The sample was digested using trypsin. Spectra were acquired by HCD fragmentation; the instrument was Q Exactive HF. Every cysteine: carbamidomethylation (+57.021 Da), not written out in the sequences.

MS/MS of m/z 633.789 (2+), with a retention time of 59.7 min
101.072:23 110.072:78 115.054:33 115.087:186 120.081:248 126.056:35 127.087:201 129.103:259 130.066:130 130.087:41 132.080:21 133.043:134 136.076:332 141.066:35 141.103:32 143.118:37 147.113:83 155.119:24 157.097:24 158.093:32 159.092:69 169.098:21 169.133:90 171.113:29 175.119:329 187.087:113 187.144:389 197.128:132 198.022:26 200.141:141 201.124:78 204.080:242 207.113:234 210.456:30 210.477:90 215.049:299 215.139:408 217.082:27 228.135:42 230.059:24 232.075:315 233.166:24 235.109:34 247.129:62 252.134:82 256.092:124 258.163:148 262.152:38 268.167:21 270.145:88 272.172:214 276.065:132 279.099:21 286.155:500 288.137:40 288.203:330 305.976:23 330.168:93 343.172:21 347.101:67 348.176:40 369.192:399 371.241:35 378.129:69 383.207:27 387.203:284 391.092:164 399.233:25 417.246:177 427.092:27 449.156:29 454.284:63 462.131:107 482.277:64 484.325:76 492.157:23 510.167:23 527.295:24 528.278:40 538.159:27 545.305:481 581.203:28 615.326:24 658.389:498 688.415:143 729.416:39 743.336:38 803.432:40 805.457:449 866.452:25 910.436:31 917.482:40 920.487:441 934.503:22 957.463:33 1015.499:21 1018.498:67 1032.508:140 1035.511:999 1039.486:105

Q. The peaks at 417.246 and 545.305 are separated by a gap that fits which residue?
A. The gap amounts to 128.059; the matching residue is glutamine (Q) at residue mass 128.059.

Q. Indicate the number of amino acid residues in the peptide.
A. Number of residues: 10.

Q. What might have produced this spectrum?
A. ACDDFIQEIR 0.90

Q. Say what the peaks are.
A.
1035.511 → y8
658.389 → y5
545.305 → y4
805.457 → y6
920.487 → y7
288.203 → y2
175.119 → y1
232.075 → b2
120.081 → immonium F
204.080 → a2
417.246 → y3
391.092 → internal CDD
133.043 → immonium C(cam)
462.131 → b4
378.129 → internal DDF
347.101 → b3
528.278 → y4-NH3
158.093 → y1-NH3
538.159 → internal CDDF
399.233 → y3-H2O
527.295 → y4-H2O
101.072 → immonium Q